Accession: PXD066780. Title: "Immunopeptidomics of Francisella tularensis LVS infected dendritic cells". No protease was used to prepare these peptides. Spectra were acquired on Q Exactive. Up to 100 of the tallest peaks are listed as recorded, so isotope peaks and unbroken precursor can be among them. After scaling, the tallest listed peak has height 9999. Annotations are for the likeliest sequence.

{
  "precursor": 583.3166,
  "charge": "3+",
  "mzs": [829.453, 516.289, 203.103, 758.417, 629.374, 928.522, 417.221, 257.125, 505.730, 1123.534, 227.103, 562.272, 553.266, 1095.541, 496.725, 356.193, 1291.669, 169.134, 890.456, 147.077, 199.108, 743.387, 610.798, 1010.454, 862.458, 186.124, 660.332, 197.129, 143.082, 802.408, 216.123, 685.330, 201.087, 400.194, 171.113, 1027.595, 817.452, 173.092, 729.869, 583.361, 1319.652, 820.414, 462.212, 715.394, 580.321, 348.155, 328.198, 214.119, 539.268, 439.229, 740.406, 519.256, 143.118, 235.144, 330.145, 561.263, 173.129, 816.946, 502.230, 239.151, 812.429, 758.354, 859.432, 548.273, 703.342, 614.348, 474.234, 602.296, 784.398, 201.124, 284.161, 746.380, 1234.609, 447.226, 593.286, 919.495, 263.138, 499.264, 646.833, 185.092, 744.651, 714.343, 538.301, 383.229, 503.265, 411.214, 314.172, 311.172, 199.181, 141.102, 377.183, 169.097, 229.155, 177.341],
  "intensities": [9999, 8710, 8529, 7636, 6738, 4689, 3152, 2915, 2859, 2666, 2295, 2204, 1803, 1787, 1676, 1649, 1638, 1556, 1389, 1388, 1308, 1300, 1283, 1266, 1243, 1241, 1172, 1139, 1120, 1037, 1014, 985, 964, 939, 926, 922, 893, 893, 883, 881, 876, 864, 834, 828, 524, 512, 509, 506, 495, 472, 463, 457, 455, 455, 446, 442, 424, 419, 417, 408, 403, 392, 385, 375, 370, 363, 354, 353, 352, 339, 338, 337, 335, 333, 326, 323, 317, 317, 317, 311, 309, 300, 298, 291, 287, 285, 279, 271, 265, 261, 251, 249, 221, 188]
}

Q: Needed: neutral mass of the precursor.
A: Taking the proton mass 1.00728 off the m/z and then multiplying by 3 gives 1746.928 Da.

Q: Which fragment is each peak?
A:
  143.082 b2
  143.118 int(VA-CO)
  147.077 y1
  171.113 int(VA)
  173.092 int(AE-CO)
  173.129 int(TV-CO)
  185.092 int(TT-H2O)
  186.124 int(NV-CO)
  201.087 int(AE)
  201.124 int(TV)
  203.103 int(TT)
  214.119 int(NV)
  235.144 int(VY-CO)
  257.125 b3
  263.138 int(VY)
  314.172 int(AEL)
  328.198 a4
  356.193 b4
  377.183 int(NVY)
  400.194 y4-NH3
  417.221 y4
  499.264 y5-NH3
  502.230 b5-NH3
  516.289 y5
  519.256 b5
  602.296 b6-H2O
  629.374 y6
  703.342 b7-H2O
  740.406 y7-H2O
  758.417 y7
  802.408 b8-H2O
  812.429 y8-NH3
  820.414 b8
  829.453 y8
  919.495 b9
  928.522 y9
  1027.595 y10

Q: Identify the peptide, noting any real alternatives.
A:
  AANVYTTVVAELVRGGQ 99%

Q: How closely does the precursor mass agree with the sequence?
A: The calculated m/z is 583.3161, so the error is +0.9 ppm.

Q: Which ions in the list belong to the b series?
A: b2, b3, b4, b5, b8 and b9.

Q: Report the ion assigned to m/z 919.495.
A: It is b9 at m/z 919.495: the first 9 residues (AANVYTTVV), charge 1+.